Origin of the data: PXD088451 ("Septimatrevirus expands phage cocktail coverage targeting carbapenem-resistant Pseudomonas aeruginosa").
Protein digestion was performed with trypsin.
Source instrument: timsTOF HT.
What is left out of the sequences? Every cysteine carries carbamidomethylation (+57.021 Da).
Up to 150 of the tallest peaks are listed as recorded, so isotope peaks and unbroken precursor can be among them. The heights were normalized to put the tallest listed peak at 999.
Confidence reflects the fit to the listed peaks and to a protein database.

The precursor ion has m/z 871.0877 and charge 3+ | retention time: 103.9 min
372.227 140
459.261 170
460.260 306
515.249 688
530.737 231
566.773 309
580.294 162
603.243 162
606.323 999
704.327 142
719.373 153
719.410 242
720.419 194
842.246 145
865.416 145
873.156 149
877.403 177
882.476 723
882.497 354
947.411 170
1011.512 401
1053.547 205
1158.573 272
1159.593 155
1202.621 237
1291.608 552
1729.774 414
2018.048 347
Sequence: TGENIFDVNSGVGYFEYIFSPQK
ID confidence: probable, 90%
Elemental formula: C121H171N27O38; Calculated mass: 2610.2278 Da; Mass error: +5.1 ppm; Matched intensity: 55%; Bond coverage: 8 of 22
Annotated peaks: 372.23 [y3]; 459.26 [y4]; 606.32 [y5]; 719.41 [y6]; 882.48 [y7]; 1011.51 [y8]; 1158.57 [y9]; 515.25 [b5]; 1729.77 [b16]; 865.42 [p-NH3³⁺]; 603.24 [internal YFEY]; 720.42 [y6+i]